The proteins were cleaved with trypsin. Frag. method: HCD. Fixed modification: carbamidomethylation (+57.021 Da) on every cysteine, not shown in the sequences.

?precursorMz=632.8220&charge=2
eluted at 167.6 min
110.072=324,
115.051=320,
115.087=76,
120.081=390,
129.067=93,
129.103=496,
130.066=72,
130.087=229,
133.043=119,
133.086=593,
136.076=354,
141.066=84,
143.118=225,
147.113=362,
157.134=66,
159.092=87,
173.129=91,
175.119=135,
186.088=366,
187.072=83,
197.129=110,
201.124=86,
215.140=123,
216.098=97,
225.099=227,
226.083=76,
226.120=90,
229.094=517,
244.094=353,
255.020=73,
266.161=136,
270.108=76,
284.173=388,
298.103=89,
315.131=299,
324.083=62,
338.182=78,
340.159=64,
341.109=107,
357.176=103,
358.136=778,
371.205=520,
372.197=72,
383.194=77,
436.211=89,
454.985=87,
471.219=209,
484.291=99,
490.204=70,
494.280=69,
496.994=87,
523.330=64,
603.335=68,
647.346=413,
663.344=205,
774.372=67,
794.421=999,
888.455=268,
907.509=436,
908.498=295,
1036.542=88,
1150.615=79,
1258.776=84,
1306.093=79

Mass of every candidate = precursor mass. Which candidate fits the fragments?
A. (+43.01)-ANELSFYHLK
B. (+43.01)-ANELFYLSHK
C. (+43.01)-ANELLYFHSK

B
Number of matched b and y ions: 8 for A, 12 for B and 9 for C.

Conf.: high
Peak assignments: [(794.421, "y6"), (358.136, "b3"), (371.205, "y3"), (229.094, "b2"), (129.103, "y1-18"), (907.509, "y7"), (647.346, "y5"), (120.081, "immonium F"), (284.173, "y2"), (147.113, "y1"), (136.076, "immonium Y"), (244.094, "int. NE"), (110.072, "immonium H"), (115.051, "b1"), (130.087, "y1-17"), (225.099, "int. SH"), (471.219, "b4"), (266.161, "y2-18"), (341.109, "b3-17"), (357.176, "int. NEL"), (484.291, "y4"), (216.098, "int. NE-28"), (173.129, "int. LS-28"), (1036.542, "y8"), (201.124, "int. LS"), (338.182, "int. LSH"), (226.083, "int. NE-18")]